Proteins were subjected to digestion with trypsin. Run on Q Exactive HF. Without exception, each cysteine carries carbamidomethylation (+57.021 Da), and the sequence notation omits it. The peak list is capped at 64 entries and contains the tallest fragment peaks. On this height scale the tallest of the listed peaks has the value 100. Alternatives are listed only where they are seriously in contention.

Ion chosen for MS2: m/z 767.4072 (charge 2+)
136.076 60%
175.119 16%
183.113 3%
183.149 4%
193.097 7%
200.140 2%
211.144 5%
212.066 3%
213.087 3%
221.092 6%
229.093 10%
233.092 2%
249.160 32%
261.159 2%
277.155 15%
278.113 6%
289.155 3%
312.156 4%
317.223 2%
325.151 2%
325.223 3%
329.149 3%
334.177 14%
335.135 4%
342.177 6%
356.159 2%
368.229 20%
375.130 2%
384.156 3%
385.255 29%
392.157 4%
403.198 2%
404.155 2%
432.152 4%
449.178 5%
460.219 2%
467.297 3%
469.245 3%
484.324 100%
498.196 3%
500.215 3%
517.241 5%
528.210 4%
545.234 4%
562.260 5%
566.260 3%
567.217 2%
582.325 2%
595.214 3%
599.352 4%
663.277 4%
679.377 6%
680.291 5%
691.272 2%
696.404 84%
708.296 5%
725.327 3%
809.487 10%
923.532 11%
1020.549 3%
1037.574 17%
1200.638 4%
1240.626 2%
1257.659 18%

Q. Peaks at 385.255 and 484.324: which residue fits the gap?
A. Spacing 99.069 -> valine (V), residue mass 99.068.

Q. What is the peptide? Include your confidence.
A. IYGYNNIPDVPLR
How sure: 0.99

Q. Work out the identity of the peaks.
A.
m/z 136.076: Y immonium
m/z 175.119: y1
m/z 183.149: IP-28 internal
m/z 193.097: YG-28 internal
m/z 211.144: IP internal
m/z 213.087: PD internal
m/z 221.092: YG internal
m/z 229.093: NN internal
m/z 249.160: a2
m/z 277.155: b2
m/z 278.113: YN internal
m/z 312.156: PDV internal
m/z 334.177: b3
m/z 335.135: GYN internal
m/z 342.177: NNI internal
m/z 368.229: y3-17
m/z 384.156: YGY internal
m/z 385.255: y3
m/z 392.157: YNN internal
m/z 449.178: GYNN internal
m/z 467.297: y4-17
m/z 484.324: y4
m/z 498.196: YGYN internal
m/z 582.325: y5-17
m/z 599.352: y5
m/z 679.377: y6-17
m/z 696.404: y6
m/z 708.296: b6-17
m/z 725.327: b6
m/z 809.487: y7
m/z 923.532: y8
m/z 1020.549: y9-17
m/z 1037.574: y9
m/z 1200.638: y10
m/z 1240.626: y11-17
m/z 1257.659: y11

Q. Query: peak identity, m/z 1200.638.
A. Identity of m/z 1200.638: y10 - the last 10 residues (YNNIPDVPLR), charge 1+.

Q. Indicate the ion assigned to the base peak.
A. The m/z 484.324 peak is y4, meaning the last 4 residues (VPLR), charge 1+.

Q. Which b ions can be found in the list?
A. b2, b3 and b6.